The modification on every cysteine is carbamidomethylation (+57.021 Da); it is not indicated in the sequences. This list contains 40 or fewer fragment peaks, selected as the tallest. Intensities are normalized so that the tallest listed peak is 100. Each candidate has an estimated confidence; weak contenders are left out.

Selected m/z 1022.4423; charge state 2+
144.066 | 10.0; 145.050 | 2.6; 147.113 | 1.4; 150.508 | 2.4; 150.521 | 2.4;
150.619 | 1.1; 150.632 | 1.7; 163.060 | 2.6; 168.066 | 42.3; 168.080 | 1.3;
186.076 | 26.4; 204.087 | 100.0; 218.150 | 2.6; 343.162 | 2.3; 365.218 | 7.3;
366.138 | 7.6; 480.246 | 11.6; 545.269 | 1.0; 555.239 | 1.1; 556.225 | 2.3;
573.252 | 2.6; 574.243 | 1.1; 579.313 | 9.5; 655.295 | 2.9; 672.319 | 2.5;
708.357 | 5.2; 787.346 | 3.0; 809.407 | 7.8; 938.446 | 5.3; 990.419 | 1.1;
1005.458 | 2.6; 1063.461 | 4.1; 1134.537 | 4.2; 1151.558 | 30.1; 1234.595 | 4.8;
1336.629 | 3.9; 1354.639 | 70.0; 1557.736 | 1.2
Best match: VN(+892.32)ETEVDFAK
Assignment confidence: highly likely
Modified residues: an N-glycan of composition HexNAc2Hex3 on N2
Monoisotopic mass: 2042.8678 Da
Matched intensity: 91%
Cleavages seen: 8 of 9
From protein: Cellular repressor of E1A stimulateds 1 (CREG1, F6XUV6)
Organism: Equus caballus
Measured neutral mass: 2042.870 Da
Ion assignments:
144.066 | 10.0 = ox HexNAc fragment; 145.050 | 2.6 = ?; 147.113 | 1.4 = y1; 150.508 | 2.4 = ?; 150.521 | 2.4 = ?;
150.619 | 1.1 = ?; 150.632 | 1.7 = ?; 163.060 | 2.6 = ?; 168.066 | 42.3 = ox HexNAc-2H2O; 168.080 | 1.3 = ?;
186.076 | 26.4 = ox HexNAc-H2O; 204.087 | 100.0 = ox HexNAc; 218.150 | 2.6 = y2; 343.162 | 2.3 = b3; 365.218 | 7.3 = y3;
366.138 | 7.6 = ox HexHexNAc; 480.246 | 11.6 = y4; 545.269 | 1.0 = ?; 555.239 | 1.1 = b5-H2O; 556.225 | 2.3 = b5-NH3;
573.252 | 2.6 = b5; 574.243 | 1.1 = ?; 579.313 | 9.5 = y5; 655.295 | 2.9 = b6-NH3; 672.319 | 2.5 = b6;
708.357 | 5.2 = y6; 787.346 | 3.0 = b7; 809.407 | 7.8 = y7; 938.446 | 5.3 = y8; 990.419 | 1.1 = ?;
1005.458 | 2.6 = b9; 1063.461 | 4.1 = ?; 1134.537 | 4.2 = ?; 1151.558 | 30.1 = Y0; 1234.595 | 4.8 = ?;
1336.629 | 3.9 = ?; 1354.639 | 70.0 = Y1; 1557.736 | 1.2 = ?

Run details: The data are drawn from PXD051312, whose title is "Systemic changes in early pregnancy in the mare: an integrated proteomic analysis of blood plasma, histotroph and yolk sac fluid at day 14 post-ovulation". Organism of origin: Equus caballus. Proteolysis was carried out with trypsin. Peptide fragmentation: HCD.